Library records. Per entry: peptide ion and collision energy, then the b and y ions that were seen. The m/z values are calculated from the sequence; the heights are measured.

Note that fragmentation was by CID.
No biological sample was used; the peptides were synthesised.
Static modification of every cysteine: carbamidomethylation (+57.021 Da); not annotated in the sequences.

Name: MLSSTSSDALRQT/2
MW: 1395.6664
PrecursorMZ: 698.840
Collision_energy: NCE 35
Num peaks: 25
245.132 8 b2
248.124 5 y2
332.164 5 b3
404.225 48 y3
419.196 3 b4
489.746 8 y9++
517.309 22 y4
520.244 16 b5
533.262 4 y10++
575.282 10 b11++
576.778 15 y11++
588.346 33 y5
607.276 19 b6
633.320 5 y12++
639.311 100 b12++
703.373 3 y6
790.405 22 y7
809.335 10 b8
877.437 33 y8
880.372 7 b9
978.485 16 y9
993.456 18 b10
1065.517 18 y10
1149.557 44 b11
1152.549 38 y11

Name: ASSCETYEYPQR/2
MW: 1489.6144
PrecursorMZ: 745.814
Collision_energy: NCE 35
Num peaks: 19
303.178 2 y2
400.230 100 y3
406.139 2 b4
535.182 5 b5
563.294 88 y4
623.264 12 y9++
636.229 7 b6
666.780 18 y10++
692.336 40 y5
710.296 5 y11++
799.293 10 b7
855.400 33 y6
928.335 31 b8
956.447 29 y7
1085.490 13 y8
1091.399 53 b9
1188.451 2 b10
1245.521 2 y9
1316.510 5 b11

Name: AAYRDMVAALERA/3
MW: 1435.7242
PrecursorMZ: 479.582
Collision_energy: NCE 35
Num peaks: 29
143.081 3 b2
244.645 9 y4++
246.156 9 y2
280.164 16 y5++
306.145 1 b3
315.682 51 y6++
354.660 6 b6++
365.216 7 y7++
375.199 62 y3
404.195 57 b7++
430.737 8 y8++
439.713 100 b8++
462.246 15 b4
488.283 82 y4
531.774 66 b10++
559.320 62 y5
566.301 4 y10++
577.273 4 b5
596.295 12 b11++
630.357 54 y6
647.832 35 y11++
674.346 17 b12++
683.351 3 y12++
708.313 11 b6
729.425 3 y7
807.382 38 b7
860.466 4 y8
878.419 13 b8
949.456 11 b9

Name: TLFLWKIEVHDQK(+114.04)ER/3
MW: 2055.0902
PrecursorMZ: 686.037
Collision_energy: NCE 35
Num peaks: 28
215.139 8 b2
304.162 2 y2
362.207 16 b3
395.196 2 y5++
463.726 22 y6++
475.292 5 b4
513.260 58 y7++
516.300 2 b8++
546.299 9 y3
565.834 6 b9++
577.781 5 y8++
634.323 36 y9++
661.371 11 b5
674.358 19 y4
698.371 20 y10++
789.466 30 b6
791.410 100 y11++
847.952 30 y12++
876.975 3 b13++
902.550 5 b7
921.487 67 y13++
926.444 11 y6
941.497 5 b14++
1025.512 5 y7
1031.592 16 b8
1130.661 3 b9
1154.555 5 y8
1267.720 2 b10

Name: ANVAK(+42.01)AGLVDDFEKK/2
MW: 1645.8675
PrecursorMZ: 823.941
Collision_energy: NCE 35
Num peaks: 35
275.208 6 y2
285.156 10 b3
327.682 3 b7++
356.193 12 b4
384.224 3 b8++
404.250 3 y3
491.272 2 b10++
526.298 19 b5
551.319 17 y4
561.295 4 y10++
597.336 20 b6
622.320 7 b12++
646.348 16 y11++
654.357 6 b7
666.346 33 y5
681.867 33 y12++
686.841 1 b13++
731.401 34 y13++
750.888 13 b14++
767.441 19 b8
781.373 36 y6
788.422 8 y14++
866.509 15 b9
880.441 34 y7
981.536 9 b10
993.525 18 y8
1050.547 100 y9
1096.563 7 b11
1121.584 91 y10
1243.632 4 b12
1291.689 32 y11
1362.726 19 y12
1372.674 10 b13
1461.795 2 y13
1500.769 4 b14

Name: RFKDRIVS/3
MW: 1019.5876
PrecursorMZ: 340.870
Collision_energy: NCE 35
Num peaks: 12
106.050 10 y1
205.118 3 y2
274.153 14 b4++
304.177 10 b2
318.202 3 y3
352.204 12 b5++
408.746 20 b6++
432.272 5 b3
458.280 100 b7++
474.303 8 y4
547.299 2 b4
589.330 7 y5

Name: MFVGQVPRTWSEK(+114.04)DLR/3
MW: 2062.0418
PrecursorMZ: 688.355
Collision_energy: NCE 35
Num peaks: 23
279.116 17 b2
288.203 15 y2
378.185 7 b3
403.230 1 y3
435.206 2 b4
563.265 3 b5
574.788 2 y8++
601.811 2 b10++
645.368 7 y4
652.839 3 y9++
662.333 9 b6
701.365 16 y10++
750.900 11 y11++
774.410 2 y5
814.929 13 y12++
830.917 2 b13++
843.440 100 y13++
861.442 3 y6
888.430 32 b14++
892.974 75 y14++
915.487 2 b8
944.972 2 b15++
966.508 25 y15++

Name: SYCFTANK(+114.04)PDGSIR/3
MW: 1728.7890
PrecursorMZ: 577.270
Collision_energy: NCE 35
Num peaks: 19
251.103 10 b2
322.672 20 y6++
411.133 9 b3
432.257 6 y4
443.741 11 y7++
500.762 11 y8++
536.281 15 y9++
543.737 15 b8++
547.283 5 y5
558.202 4 b4
586.805 7 y10++
644.336 48 y6
649.777 1 b10++
659.249 3 b5
660.339 39 y11++
730.286 1 b6
740.354 100 y12++
844.329 2 b7
1086.467 5 b8

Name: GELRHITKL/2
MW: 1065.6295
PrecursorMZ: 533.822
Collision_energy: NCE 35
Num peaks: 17
260.197 12 y2
353.703 3 b6++
361.245 9 y3
384.248 2 y6++
404.227 6 b7++
440.790 44 y7++
456.257 10 b4
468.275 100 b8++
474.329 4 y4
505.311 2 y8++
593.315 6 b5
611.388 2 y5
706.399 35 b6
767.489 1 y6
807.447 33 b7
880.573 1 y7
935.542 1 b8

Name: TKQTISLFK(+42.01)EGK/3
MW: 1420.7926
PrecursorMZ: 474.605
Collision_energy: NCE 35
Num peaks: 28
147.113 3 y1
204.134 8 y2
230.150 7 b2
252.145 3 y4++
286.674 32 b5++
325.679 38 y5++
330.190 13 b6++
333.177 17 y3
358.208 3 b3
382.221 33 y6++
386.732 44 b7++
425.737 78 y7++
459.256 18 b4
460.266 27 b8++
482.279 2 y8++
503.282 49 y4
532.803 3 y9++
545.319 14 b9++
572.340 42 b5
596.832 23 y10++
609.840 19 b10++
638.351 12 b11++
650.351 100 y5
659.372 23 b6
763.435 18 y6
772.456 12 b7
850.467 53 y7
919.525 1 b8

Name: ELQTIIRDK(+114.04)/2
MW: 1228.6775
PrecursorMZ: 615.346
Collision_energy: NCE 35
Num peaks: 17
243.134 3 b2
261.156 7 y1
371.193 6 b3
376.183 16 y2
472.240 5 b4
485.272 9 b8++
494.283 15 y7++
532.284 42 y3
550.825 4 y8++
585.324 21 b5
645.368 100 y4
698.408 7 b6
758.452 17 y5
854.509 16 b7
859.500 24 y6
969.536 9 b8
987.558 5 y7

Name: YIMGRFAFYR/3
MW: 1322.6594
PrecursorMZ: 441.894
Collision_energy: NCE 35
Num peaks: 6
277.155 9 b2
278.648 1 y4++
420.215 1 b7++
458.743 6 y7++
524.263 100 y8++
580.805 3 y9++

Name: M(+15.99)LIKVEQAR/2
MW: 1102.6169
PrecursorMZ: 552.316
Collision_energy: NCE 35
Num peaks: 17
175.119 7 y1
246.156 3 y2
261.127 29 b2
301.191 1 b5++
365.712 15 b6++
374.215 78 y3
422.256 34 y7++
478.798 6 y8++
502.306 4 b4
503.257 52 y4
601.374 12 b5
602.326 78 y5
730.421 100 y6
843.505 39 y7
858.475 3 b7
929.512 6 b8
956.589 1 y8